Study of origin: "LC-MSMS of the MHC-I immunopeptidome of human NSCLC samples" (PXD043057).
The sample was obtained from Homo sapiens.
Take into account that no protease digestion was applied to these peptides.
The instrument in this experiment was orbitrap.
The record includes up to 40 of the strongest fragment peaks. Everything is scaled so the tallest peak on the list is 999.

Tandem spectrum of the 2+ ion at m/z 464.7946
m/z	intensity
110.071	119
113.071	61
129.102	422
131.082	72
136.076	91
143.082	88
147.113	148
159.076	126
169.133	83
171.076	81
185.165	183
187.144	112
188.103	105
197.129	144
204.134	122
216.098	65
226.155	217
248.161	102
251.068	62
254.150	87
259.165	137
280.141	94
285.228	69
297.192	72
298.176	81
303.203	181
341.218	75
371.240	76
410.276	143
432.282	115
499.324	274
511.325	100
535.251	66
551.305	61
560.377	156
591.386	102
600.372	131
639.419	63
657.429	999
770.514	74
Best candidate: GTLPKALTK
Confidence in the match: moderate
Competing matches: GTIPKLTAK, very low
More than one peptide fits the precursor and some of the fragments.
Measured neutral mass: 927.575 Da
What each peak is under the best match: 147.113 y1; 248.161 y2; 432.282 y4; 560.377 y5; 657.429 y6; 770.514 y7; 159.076 b2; 341.218 b7²⁺; 129.102 y1-H2O; 639.419 y6-H2O; 254.150 b3-H2O; 131.082 a2; 297.192 int(PKA); 410.276 int(LPKA); 511.325 int(PKALT)